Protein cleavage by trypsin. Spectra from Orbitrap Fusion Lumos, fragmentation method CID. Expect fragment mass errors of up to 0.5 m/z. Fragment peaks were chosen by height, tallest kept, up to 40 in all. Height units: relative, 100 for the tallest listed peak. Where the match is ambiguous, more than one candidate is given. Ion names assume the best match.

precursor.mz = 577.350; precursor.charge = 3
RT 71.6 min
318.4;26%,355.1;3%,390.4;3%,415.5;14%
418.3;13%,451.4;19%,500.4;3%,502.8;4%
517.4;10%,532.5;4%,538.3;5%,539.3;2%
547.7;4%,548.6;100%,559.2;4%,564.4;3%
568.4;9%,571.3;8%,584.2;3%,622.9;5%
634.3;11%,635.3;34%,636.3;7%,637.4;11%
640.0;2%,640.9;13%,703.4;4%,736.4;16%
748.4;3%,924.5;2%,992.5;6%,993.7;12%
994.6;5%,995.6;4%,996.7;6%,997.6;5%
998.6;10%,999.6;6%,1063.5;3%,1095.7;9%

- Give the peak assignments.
  451.4: y1 | 538.3: y2 | 635.3: y3 | 318.4: y3++ | 748.4: y4 | 500.4: y7++ | 634.3: b3 | 1095.7: b8 | 703.4: a4 | 548.6: b8++ or y8++ | 636.3: y3 isotope

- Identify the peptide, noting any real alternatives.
  [+304.2071]-ELSPPPGLPSK[+304.2071]
Posterior probability: 0.99

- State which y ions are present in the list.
  y1, y2, y3, y4 and y7.

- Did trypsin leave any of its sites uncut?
  Missed sites: 0.

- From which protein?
  Kinesin-like protein KIF21A (KIF21A, Q7Z4S6), residues 1210 to 1220.